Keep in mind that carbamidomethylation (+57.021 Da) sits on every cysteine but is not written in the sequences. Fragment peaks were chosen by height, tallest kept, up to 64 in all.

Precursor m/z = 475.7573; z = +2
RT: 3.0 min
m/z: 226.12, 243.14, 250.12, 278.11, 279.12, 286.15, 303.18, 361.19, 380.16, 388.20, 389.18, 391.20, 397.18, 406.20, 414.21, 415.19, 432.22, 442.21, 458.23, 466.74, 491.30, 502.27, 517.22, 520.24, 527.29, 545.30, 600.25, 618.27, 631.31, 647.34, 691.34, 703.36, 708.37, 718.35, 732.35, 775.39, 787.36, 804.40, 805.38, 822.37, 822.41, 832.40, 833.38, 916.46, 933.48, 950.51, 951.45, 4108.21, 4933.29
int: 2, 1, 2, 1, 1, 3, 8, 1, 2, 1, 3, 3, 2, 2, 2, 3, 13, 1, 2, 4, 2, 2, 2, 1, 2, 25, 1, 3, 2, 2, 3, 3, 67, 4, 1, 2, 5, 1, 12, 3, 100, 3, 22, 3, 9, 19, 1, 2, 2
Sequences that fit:
#1 KNYIEQR 80%
#2 KNYLEQR 20%
Mass alone cannot separate the I and L versions.
Assigned peaks (best match): 303.18 -> y(2) +QR, 432.22 -> y(3) +E, 545.30 -> y(4) +I, 708.37 -> y(5) +Y, 822.41 -> y(6) +N, 243.14 -> b(2) +KN, 286.15 -> y(2)-NH3, 414.21 -> y(3)-H2O, 415.19 -> y(3)-NH3, 691.34 -> y(5)-NH3, 804.40 -> y(6)-H2O, 805.38 -> y(6)-NH3, 226.12 -> b(2)-NH3, 388.20 -> b(3)-H2O, 389.18 -> b(3)-NH3, 502.27 -> b(4)-NH3, 631.31 -> b(5)-NH3, 950.51 -> prec, 250.12 -> int. NY-CO, 278.11 -> int. NY, 391.20 -> int. NYI, 520.24 -> int. NYIE

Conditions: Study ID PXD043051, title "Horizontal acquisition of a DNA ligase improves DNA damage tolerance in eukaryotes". Sample organism: Adineta vaga. enzyme=trypsin. The mass spectrometer used for acquisition was timsTOF Pro.